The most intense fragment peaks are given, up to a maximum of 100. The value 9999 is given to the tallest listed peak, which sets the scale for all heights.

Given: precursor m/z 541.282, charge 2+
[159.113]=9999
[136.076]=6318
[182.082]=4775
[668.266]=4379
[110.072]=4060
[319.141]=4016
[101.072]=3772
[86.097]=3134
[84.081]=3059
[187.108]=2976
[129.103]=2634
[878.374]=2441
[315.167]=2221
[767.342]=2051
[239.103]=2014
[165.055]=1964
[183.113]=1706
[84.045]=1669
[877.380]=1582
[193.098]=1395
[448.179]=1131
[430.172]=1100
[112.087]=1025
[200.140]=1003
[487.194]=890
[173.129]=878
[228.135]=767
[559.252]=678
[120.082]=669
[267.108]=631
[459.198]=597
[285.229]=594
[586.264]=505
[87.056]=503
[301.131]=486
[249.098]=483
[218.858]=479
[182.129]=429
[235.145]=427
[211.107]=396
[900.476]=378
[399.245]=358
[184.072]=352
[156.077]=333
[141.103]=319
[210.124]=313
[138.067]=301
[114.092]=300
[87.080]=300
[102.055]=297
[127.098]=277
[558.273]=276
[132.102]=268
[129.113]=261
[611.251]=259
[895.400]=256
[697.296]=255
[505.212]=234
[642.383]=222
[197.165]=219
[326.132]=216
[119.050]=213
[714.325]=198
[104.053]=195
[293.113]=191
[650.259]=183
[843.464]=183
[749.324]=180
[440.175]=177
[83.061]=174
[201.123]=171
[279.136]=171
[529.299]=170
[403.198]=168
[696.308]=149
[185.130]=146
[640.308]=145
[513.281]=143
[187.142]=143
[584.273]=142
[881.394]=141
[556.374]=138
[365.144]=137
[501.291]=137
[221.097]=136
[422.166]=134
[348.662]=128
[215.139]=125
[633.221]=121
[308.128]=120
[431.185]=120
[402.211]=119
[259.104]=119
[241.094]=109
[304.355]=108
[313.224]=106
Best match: KIAESLGGSGY
Probability correct: 0.95
Other candidates: none
Mods: none
Calculated monoisotopic mass: 1080.5451 Da
Share of listed intensity explained: 27%
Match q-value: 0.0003
Organism: Homo sapiens
Precursor neutral mass: 1080.549 Da
Peak assignments:
84.045	immonium E-H2O
84.081	immonium K-NH3
86.097	immonium L/I
102.055	immonium E
136.076	immonium Y
182.082	y1+
228.135	LGG internal
239.103	y2+
259.104	GGSG internal
285.229	a3+
308.128	y3-H2O+
313.224	b3+
326.132	y3+
365.144	y4-H2O+
422.166	y5-H2O+
440.175	y5+
529.299	b5+
642.383	b6+
843.464	b9+
900.476	b10+
Looks chimeric with: SVQVGYEHY/2 at m/z 541.25, with b2+ 187.108, b3+ 315.167, y2+ 319.141, y4+ 611.251, y5+ 668.266, y6+ 767.342, y7+ 895.400

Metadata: Origin (species): Homo sapiens. Sample details: extract: MHC class I immunoprecipitated peptides. Protease: none. Measured on orbitrap.